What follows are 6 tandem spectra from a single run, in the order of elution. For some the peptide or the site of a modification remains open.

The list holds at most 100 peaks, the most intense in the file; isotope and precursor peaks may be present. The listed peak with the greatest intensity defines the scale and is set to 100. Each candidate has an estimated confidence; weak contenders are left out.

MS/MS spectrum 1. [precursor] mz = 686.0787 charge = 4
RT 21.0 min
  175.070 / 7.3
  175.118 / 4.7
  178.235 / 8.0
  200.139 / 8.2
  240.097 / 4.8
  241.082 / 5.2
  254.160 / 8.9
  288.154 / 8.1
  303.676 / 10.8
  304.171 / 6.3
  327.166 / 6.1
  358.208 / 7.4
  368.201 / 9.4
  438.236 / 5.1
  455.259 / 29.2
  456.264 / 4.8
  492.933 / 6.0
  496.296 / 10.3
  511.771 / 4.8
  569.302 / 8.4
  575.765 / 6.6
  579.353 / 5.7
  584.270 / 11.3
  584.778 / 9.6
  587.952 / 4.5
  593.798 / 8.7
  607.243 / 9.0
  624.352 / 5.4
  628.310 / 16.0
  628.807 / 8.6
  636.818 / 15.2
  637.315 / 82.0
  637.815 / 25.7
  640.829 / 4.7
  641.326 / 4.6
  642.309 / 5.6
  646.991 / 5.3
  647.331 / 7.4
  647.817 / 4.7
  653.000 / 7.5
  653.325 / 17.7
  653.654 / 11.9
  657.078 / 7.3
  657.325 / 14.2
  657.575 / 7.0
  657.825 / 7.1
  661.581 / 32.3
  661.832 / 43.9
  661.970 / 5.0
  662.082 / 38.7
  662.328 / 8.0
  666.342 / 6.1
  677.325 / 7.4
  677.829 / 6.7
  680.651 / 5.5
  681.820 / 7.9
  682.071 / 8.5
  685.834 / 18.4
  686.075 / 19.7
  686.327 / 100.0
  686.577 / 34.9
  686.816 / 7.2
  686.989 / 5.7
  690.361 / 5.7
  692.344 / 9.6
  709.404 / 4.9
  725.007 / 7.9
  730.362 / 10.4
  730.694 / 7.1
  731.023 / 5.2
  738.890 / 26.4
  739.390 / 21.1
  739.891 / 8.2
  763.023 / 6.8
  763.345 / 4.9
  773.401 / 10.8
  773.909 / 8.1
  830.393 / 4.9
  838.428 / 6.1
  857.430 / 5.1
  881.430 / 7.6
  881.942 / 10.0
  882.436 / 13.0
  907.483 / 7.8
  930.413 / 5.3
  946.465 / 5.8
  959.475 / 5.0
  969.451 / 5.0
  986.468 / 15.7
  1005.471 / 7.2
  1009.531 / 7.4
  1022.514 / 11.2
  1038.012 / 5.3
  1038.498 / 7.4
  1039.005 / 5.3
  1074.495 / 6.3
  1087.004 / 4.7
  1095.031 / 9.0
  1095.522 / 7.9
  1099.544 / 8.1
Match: RPNKQEESES[Phospho]PVDRPLTENPPNK
Certainty: very high, 98%
Close rivals: n/a
Intensity explained: 39%; Bond coverage: 12 of 22; Protein: SRSF protein kinase 1 (Srpk1, O70551)
Peak annotations: 358.208 (y3), 455.259 (y4), 569.302 (y5), 1009.531 (y9), 640.829 (y11++), 690.361 (y12++), 738.890 (y13++), 492.933 (y13+++), 930.413 (y16++), 254.160 (b2), 368.201 (b3), 496.296 (b4), 624.352 (b5), 882.436 (b7), 1087.004 (b18++), 725.007 (b18+++), 763.023 (b19+++), 438.236 (y4-NH3), 773.401 (y14-H3PO4++), 881.430 (y16-H3PO4++), 1074.495 (y19-H3PO4++), 303.676 (b5-H2O++), 304.171 (b5-NH3++), 584.270 (b10-H3PO4++), 1038.012 (b18-H3PO4++), 1095.031 (b19-H3PO4++), 661.581 (precursor-H3PO4++++), 681.820 (precursor-NH3++++), 686.075 (precursor++++), 456.264 (y4 13C), 641.326 (y11++ 13C), 661.832 (precursor-H3PO4++++ 13C), 662.082 (precursor-H3PO4++++ 13C2), 662.328 (precursor-H3PO4++++ 13C3), 682.071 (precursor-NH3++++ 13C), 739.390 (y13++ 13C), 739.891 (y13++ 13C2), 773.909 (y14-H3PO4++ 13C)

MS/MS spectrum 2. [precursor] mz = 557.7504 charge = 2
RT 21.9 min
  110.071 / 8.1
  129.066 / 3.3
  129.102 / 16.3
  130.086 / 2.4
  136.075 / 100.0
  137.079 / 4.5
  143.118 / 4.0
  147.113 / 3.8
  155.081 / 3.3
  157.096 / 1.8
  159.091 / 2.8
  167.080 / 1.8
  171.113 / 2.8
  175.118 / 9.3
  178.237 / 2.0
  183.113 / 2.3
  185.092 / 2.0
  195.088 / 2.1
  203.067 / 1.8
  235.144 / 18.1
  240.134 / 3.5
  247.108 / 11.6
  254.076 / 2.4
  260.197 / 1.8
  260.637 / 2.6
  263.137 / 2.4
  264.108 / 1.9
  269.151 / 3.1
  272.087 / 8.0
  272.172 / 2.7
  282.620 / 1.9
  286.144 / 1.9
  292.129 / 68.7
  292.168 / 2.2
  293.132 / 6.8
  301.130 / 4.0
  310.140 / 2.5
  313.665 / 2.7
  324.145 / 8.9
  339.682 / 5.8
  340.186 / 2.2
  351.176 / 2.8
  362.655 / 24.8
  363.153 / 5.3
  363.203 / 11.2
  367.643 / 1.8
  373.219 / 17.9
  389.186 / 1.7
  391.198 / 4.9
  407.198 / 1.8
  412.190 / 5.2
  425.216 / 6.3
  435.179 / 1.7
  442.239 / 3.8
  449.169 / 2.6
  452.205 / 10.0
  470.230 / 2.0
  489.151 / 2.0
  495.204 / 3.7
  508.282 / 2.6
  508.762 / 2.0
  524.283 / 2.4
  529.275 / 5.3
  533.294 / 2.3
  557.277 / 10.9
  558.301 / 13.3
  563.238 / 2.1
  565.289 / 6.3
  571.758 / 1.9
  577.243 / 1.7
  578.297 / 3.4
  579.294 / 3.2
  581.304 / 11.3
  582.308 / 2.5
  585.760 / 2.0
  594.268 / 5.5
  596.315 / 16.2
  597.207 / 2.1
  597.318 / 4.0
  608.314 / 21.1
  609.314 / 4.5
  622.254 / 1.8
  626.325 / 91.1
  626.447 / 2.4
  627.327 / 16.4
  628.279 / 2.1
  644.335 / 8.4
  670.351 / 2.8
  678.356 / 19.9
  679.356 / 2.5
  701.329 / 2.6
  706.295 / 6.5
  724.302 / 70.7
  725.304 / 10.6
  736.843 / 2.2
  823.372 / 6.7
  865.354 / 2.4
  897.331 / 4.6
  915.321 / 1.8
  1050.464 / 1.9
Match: GAYVPSS[Phospho]PTR
Certainty: high, 95%
Close rivals: GAYVPS[Phospho]SPTR [very low, 5%]
Intensity explained: 60%; Bond coverage: 5 of 9; Protein: WD repeat domain phosphoinositide-interacting protein 2 (Wipi2, Q80W47)
Peak annotations, taking the likeliest candidate: 175.118 (y1), 373.219 (y3), 724.302 (y6), 362.655 (y6++), 823.372 (y7), 412.190 (y7++), 129.066 (b2), 292.129 (b3), 391.198 (b4), 442.239 (y4-H3PO4), 529.275 (y5-H3PO4), 626.325 (y6-H3PO4), 706.295 (y6-H2O), 313.665 (y6-H3PO4++), 363.203 (y7-H3PO4++), 508.762 (precursor-H3PO4++), 157.096 (internal-PS-CO), 167.080 (internal-PS-H2O), 185.092 (internal-PS), 235.144 (internal-YV-CO), 263.137 (internal-YV), 136.075 (immonium Y), 137.079 (immonium Y 13C), 293.132 (b3 13C), 363.153 (y6++ 13C), 627.327 (y6-H3PO4 13C), 725.304 (y6 13C)

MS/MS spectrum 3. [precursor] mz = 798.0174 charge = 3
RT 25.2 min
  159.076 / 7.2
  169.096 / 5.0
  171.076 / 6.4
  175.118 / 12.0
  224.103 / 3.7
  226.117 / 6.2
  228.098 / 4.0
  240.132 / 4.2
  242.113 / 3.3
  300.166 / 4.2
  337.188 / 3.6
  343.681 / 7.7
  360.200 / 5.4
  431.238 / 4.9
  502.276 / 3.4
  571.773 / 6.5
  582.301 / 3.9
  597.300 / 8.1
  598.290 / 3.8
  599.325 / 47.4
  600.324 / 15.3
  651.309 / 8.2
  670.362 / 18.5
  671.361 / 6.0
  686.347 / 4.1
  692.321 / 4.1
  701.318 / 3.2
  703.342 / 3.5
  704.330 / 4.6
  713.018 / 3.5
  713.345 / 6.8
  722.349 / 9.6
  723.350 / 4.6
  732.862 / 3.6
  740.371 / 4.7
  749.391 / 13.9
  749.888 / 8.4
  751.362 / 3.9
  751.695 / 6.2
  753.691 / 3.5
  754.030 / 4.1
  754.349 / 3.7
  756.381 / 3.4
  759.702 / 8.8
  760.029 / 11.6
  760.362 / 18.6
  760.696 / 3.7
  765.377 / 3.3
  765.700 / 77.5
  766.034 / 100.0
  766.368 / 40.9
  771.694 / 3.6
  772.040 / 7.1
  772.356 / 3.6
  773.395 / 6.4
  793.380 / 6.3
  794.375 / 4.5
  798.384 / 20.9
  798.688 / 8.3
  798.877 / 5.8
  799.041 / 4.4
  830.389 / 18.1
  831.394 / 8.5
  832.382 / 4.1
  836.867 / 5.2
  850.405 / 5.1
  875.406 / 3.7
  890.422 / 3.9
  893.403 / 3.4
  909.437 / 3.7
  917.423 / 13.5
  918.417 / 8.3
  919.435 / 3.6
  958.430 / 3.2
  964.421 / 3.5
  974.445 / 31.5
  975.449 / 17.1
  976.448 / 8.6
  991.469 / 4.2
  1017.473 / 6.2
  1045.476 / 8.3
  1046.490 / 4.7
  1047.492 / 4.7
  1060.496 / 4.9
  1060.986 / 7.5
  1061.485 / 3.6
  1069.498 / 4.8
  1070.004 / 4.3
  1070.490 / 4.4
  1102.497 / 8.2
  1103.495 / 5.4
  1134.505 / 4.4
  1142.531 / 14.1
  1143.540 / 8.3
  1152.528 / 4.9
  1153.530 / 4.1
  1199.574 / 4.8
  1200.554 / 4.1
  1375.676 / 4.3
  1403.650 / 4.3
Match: S[Phospho]TAGSPPAAAGSGTGPAGSC[Carbamidomethyl]APAAGAGR
Certainty: very low, 35%
Close rivals: STAGS[Phospho]PPAAAGSGTGPAGSC[Carbamidomethyl]APAAGAGR [very low, 20%]; STAGSPPAAAGS[Phospho]GTGPAGSC[Carbamidomethyl]APAAGAGR [very low, 20%]; ST[Phospho]AGSPPAAAGSGTGPAGSC[Carbamidomethyl]APAAGAGR [very low, 10%]
Protein: Glucocorticoid-induced transcript 1 protein (Glcci1, Q8K3I9)
Peak annotations, taking the likeliest candidate: 175.118 (y1), 360.200 (y4), 431.238 (y5), 502.276 (y6), 599.325 (y7), 300.166 (y7++), 670.362 (y8), 830.389 (y9), 917.423 (y10), 974.445 (y11), 1045.476 (y12), 1142.531 (y13), 571.773 (y13++), 1199.574 (y14), 582.301 (y7-NH3), 171.076 (b2-H3PO4), 242.113 (b3-H3PO4), 651.309 (b8-H3PO4), 722.349 (b9-H3PO4), 793.380 (b10-H3PO4), 850.405 (b11-H3PO4), 1152.528 (b15-H3PO4), 226.117 (internal-GPA), 240.132 (internal-PAA), 337.188 (internal-PPAA), 600.324 (y7 13C), 671.361 (y8 13C), 723.350 (b9-H3PO4 13C), 831.394 (y9 13C), 975.449 (y11 13C), 976.448 (y11 13C2), 1143.540 (y13 13C), 1153.530 (b15-H3PO4 13C)

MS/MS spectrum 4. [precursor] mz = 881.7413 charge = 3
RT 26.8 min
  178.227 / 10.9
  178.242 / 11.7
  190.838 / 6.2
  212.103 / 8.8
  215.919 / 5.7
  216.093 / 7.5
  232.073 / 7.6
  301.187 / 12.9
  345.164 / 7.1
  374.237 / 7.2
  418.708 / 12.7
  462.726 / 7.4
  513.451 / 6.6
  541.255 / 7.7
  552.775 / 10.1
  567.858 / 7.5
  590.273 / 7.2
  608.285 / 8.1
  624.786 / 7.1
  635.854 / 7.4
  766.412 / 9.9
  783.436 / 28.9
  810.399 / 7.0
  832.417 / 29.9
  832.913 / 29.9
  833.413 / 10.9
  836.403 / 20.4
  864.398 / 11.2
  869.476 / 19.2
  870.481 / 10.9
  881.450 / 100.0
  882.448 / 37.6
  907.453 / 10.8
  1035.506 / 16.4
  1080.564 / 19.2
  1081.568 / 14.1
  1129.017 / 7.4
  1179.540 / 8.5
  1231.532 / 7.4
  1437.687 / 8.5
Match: REHANIDAQSGSQAPNPSTTIS[Phospho]PGK
Certainty: moderate, 65%
Close rivals: REHANIDAQSGSQAPNPS[Phospho]TTISPGK [very low, 10%]; REHANIDAQSGSQAPNPSTT[Phospho]ISPGK [very low, 5%]; REHANIDAQSGSQAPNPST[Phospho]TISPGK [very low, 5%]
Protein: NAD-dependent protein deacetylase sirtuin-2 (Sirt2, Q8VDQ8)
Peak annotations, taking the likeliest candidate: 301.187 (y3), 541.255 (y10++), 608.285 (b5), 836.403 (b7), 418.708 (b7++), 907.453 (b8), 1035.506 (b9), 1179.540 (b11), 590.273 (b11++), 869.476 (y9-H3PO4), 1080.564 (y11-H3PO4), 552.775 (b10-H2O++), 624.786 (b12-H2O++), 212.103 (internal-PN), 870.481 (y9-H3PO4 13C), 1081.568 (y11-H3PO4 13C)

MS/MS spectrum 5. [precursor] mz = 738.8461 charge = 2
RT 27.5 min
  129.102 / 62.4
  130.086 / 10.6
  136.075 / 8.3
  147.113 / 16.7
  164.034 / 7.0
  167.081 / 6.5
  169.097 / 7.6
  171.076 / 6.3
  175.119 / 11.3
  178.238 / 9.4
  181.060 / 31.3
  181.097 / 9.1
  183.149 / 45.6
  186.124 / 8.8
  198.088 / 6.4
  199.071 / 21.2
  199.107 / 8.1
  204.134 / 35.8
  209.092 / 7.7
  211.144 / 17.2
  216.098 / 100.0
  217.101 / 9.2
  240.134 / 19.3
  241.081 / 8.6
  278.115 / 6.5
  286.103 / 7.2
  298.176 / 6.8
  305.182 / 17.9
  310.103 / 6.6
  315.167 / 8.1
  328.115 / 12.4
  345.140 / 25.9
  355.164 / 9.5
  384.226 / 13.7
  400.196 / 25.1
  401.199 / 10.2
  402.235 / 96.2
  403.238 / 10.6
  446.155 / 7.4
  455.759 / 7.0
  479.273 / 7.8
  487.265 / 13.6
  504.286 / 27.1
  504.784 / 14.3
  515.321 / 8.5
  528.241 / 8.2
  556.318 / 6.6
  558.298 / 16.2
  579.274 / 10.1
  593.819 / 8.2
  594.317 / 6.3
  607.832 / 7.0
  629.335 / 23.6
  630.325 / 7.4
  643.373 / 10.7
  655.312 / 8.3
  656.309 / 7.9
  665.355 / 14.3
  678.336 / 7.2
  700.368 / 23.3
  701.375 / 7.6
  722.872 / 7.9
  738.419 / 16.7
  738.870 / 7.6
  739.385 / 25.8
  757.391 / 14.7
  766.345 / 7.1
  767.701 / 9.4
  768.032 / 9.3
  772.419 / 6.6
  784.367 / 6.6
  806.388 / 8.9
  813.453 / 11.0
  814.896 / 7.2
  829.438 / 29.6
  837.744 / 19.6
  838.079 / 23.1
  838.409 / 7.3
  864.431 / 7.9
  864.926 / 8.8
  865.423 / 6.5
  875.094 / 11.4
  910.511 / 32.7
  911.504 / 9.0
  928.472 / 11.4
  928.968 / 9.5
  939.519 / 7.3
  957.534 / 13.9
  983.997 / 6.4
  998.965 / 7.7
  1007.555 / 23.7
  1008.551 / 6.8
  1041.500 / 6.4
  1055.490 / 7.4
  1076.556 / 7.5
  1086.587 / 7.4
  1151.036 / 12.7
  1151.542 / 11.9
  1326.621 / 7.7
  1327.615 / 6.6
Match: SSQS[Phospho]PPLAAAGPSAR
Certainty: low, 60%
Close rivals: SQSS[Phospho]PPLAAAGPSAR [very low, 30%]
Peak annotations, taking the likeliest candidate: 175.119 (y1), 487.265 (y5), 558.298 (y6), 629.335 (y7), 315.167 (y7++), 700.368 (y8), 813.453 (y9), 910.511 (y10), 455.759 (y10++), 1007.555 (y11), 504.286 (y11++), 579.274 (y12-NH3++), 286.103 (b3-NH3), 504.784 (y11++ 13C), 701.375 (y8 13C), 1008.551 (y11 13C)

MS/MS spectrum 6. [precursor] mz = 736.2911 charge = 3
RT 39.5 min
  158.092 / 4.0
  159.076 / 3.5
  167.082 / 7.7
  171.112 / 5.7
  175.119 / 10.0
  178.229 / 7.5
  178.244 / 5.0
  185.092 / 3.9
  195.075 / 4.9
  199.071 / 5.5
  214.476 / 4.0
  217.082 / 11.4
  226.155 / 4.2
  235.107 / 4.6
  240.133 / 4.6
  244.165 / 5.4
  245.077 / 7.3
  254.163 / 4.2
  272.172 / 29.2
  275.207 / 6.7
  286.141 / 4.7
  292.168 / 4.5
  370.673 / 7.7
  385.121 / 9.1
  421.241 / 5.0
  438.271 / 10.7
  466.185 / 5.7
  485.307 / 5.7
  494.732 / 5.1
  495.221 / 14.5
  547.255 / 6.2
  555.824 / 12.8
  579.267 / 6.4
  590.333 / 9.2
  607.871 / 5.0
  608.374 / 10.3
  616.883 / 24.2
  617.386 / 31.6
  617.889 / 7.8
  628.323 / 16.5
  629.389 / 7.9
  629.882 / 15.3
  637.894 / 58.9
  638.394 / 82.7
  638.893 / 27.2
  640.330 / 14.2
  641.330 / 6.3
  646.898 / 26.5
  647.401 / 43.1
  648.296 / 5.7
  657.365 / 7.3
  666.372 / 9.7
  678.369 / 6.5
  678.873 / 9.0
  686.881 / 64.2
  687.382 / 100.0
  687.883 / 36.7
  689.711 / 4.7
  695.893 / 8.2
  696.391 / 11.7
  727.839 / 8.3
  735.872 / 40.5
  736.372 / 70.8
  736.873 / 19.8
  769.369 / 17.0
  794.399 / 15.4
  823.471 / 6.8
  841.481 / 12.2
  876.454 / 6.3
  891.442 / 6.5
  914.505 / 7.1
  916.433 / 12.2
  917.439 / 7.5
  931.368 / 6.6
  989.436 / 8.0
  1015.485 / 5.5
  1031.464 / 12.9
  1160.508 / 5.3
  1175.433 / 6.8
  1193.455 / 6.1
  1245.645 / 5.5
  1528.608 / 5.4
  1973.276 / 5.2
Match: KMADTS[Phospho]SMDEDFESDYKK
Certainty: low, 50%
Close rivals: KMADTSS[Phospho]MDEDFESDYKK [very low, 35%]; something unlisted [very low, 15%]
Protein: Ubiquitin carboxyl-terminal hydrolase 32 (Usp32, F8VPZ3)
Peak annotations, taking the likeliest candidate: 275.207 (y2), 438.271 (y3), 640.330 (y5), 769.369 (y6), 916.433 (y7), 1031.464 (y8), 1160.508 (y9), 547.255 (b5), 421.241 (y3-NH3), 1193.455 (b11-H3PO4), 641.330 (y5 13C), 917.439 (y7 13C)

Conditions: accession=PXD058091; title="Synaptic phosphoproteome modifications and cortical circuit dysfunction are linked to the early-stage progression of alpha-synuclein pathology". The analysed material came from Mus musculus. Experimental condition: strain: C57; material: sensorimotor cortex homogenate; treatment: alpha-synuclein preformed fibrils; time: 3 months post-injection; extract: phosphopeptide enrichment (PolyMAC). Protein cleavage by trypsin. Acquisition details: instrument Orbitrap Fusion Lumos, fragmentation HCD.